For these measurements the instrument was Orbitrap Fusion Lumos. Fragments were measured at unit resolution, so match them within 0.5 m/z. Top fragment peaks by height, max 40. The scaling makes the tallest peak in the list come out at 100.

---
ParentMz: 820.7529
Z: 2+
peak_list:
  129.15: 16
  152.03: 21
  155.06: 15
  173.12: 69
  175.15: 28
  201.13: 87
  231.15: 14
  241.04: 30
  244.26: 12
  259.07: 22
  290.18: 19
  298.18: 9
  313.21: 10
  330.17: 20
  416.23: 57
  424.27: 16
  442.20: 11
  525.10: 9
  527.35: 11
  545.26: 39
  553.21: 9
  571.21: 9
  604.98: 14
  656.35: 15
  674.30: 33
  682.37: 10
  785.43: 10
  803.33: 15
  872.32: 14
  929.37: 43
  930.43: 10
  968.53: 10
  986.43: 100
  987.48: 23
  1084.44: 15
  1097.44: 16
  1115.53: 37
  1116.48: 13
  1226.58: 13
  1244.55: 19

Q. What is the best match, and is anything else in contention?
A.
1. AEEEGGS(+79.97)EEEGS(+79.97)DR, 0.99

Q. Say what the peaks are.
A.
201.13 b2
173.12 a2
416.23 y4-H3PO4
545.26 y5-H3PO4
674.30 y6-H3PO4
175.15 y1
330.17 b3
290.18 y2
803.33 y7-H3PO4
1084.44 y10-H3PO4
656.35 y11^2
442.20 y7-H2O^2 or b4-NH3
785.43 y13^2

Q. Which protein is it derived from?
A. Neurofilament medium polypeptide (Nefm, P08553), residues 709 to 722.

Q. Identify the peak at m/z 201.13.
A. What appears at m/z 201.13 is b2, namely the first 2 residues (AE), charge 1+.